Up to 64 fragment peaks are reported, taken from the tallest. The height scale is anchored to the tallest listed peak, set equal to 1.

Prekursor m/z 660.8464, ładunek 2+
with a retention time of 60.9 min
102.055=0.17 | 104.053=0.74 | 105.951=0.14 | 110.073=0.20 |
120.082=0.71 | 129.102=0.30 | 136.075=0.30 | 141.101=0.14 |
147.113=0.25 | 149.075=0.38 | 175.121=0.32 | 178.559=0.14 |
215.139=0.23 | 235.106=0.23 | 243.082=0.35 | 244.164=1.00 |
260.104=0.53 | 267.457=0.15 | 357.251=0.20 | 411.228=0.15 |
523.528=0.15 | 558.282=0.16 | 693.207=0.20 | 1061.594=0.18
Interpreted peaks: {"147.113": "y1 +K", "244.164": "y2 +P", "357.251": "y3 +I", "1061.594": "y9", "260.104": "b2 +MQ", "129.102": "y1-H2O", "243.082": "b2-NH3", "215.139": "int(TI)", "102.055": "imm E", "104.053": "imm M", "120.082": "imm F"}
Sequence: MQFDVTIEIPK
ID confidence: probable
Monoisotopic mass: 1319.6795 Da
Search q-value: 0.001
Protein match: Inorganic pyrophosphatase (ppa, P9WI55)
Residues: 1-11
Precursor neutral mass: 1319.678 Da
Residues whose order the peaks leave open: M1-Q2, F3-E8

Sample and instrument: Sampled organism(s): Mycobacterium tuberculosis. Sample details: material: cells; medium: Middlebrook 7H9 with OADC; extract: whole-cell lysate, in-gel trypsin digest. The enzyme used for digestion was trypsin. Instrument for these spectra: Q Exactive.